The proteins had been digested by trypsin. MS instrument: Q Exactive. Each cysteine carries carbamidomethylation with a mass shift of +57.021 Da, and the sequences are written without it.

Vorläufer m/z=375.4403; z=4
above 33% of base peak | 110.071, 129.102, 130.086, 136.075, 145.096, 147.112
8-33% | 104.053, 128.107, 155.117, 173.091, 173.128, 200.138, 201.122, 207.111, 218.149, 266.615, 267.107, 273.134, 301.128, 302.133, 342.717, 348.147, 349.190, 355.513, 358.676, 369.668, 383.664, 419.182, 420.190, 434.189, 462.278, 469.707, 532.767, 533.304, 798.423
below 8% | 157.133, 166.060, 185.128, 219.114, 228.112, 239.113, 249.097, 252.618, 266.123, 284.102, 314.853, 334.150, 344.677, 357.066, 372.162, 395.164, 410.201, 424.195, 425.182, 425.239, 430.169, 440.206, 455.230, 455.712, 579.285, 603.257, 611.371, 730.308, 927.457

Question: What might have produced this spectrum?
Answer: VTAYHEAGHALMAK
How sure: 0.99

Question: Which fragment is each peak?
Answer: 104.053 -> Imm-M, 110.071 -> Imm-H, 129.102 -> y1-H2O, 130.086 -> y1-NH3, 136.075 -> Imm-Y, 145.096 -> internal TA-CO, 147.112 -> y1, 157.133 -> internal AL-CO, 173.091 -> internal TA, 173.128 -> a2, 185.128 -> internal AL, 200.138 -> y2-H2O, 201.122 -> b2, 218.149 -> y2, 239.113 -> internal HE-CO, 249.097 -> internal HE-H2O, 266.123 -> internal AGH, 267.107 -> internal HE, 273.134 -> internal YH-CO, 301.128 -> internal YH, 349.190 -> y3, 355.513 -> y10 3+, 372.162 -> internal AYH, 395.164 -> internal HEAG, 430.169 -> internal YHE, 455.230 -> y9-H2O 2+, 462.278 -> y4, 532.767 -> y10 2+, 533.304 -> y5, 798.423 -> y8, 927.457 -> y9